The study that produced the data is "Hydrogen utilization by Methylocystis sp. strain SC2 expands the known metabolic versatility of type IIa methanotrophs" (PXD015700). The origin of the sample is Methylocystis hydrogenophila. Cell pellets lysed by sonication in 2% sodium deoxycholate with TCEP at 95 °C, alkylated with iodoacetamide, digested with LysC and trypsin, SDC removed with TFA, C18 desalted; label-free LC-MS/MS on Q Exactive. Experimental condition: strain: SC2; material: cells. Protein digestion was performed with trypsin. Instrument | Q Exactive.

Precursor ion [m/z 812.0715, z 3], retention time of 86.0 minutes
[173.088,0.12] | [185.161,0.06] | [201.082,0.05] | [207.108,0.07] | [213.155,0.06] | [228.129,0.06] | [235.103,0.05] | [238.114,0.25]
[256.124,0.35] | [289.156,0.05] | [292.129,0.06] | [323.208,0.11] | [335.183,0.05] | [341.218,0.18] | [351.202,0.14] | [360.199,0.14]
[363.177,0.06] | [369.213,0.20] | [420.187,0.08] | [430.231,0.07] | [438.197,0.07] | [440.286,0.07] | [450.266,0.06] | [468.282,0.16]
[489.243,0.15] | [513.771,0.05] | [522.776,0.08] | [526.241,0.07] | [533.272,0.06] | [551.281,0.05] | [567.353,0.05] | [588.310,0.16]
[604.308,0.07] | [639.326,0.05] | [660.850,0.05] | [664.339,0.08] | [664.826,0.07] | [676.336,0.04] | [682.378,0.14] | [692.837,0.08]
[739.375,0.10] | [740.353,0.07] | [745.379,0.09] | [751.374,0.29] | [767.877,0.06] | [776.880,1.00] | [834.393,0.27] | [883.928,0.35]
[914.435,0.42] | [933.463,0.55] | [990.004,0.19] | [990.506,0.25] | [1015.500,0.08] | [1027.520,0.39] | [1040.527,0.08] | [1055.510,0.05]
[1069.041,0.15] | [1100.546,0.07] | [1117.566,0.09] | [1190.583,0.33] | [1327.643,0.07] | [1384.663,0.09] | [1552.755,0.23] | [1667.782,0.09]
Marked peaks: {"360.199": "y4", "363.177": "PAGH internal", "369.213": "PGTI internal", "438.197": "b5-H2O", "468.282": "PGTIV internal", "489.243": "y5", "526.241": "PAGHY internal", "551.281": "b6-H2O", "567.353": "PGTIVV internal", "588.310": "y6", "639.326": "PAGHYL internal", "692.837": "y12^2", "745.379": "y21^3", "751.374": "y7", "767.877": "y14-H2O^2", "776.880": "y14^2", "834.393": "y15^2", "883.928": "y16^2", "914.435": "y8", "933.463": "y17^2", "990.004": "y18^2", "990.506": "y18^2+i", "1027.520": "y9", "1040.527": "y19^2", "1069.041": "y20^2", "1117.566": "y21^2", "1190.583": "y10", "1327.643": "y11", "1384.663": "y12", "1552.755": "y14", "1667.782": "y15"}
Suggested sequence: EAPGTIVVDPAGHYLYYVEAGGR (high, 99%)
Monoisotopic mass: 2433.1965 Da; Matched intensity: 68%; Bonds covered: 17 of 22; Order taken from the database: E1-A2, P10-A11, A20-R23